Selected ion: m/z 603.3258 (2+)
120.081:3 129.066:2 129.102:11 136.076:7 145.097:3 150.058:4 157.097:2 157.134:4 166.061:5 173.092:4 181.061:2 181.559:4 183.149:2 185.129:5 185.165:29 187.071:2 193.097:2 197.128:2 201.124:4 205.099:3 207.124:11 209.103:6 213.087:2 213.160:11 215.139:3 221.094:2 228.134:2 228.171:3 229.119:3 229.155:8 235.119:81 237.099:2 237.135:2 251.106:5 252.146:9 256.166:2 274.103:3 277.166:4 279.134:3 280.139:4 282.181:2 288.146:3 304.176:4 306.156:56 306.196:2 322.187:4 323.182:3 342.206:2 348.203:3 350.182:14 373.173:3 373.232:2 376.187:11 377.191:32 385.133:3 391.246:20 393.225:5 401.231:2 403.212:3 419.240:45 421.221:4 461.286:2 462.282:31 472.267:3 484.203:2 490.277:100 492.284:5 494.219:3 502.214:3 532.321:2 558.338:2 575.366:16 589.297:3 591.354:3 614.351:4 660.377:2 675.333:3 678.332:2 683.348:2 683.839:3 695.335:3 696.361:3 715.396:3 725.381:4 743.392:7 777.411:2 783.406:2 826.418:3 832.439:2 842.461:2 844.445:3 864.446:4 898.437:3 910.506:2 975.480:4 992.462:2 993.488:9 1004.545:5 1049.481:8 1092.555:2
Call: IVESGEVKITM [very likely]
Calculated mass: 1204.6373 Da; Explained intensity: 11%; Bond coverage: 9 of 10; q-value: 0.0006; Neutral mass: 1204.637 Da; Stretches of unproven order: G5-E6
Annotated peaks: 150.058: y1; 185.165: a2; 213.160: b2; 251.106: y2; 342.206: b3; 492.284: y4; 591.354: y5; 696.361: b7-H2O; 777.411: y7; 842.461: b8; 864.446: y8; 975.480: y9-H2O; 993.488: y9; 1092.555: y10

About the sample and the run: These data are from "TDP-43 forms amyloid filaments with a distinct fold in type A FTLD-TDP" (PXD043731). This sample is of Homo sapiens origin. Digestion protease: chymotrypsin. Mass spectrometer: Orbitrap Eclipse. Fragmentation method: HCD.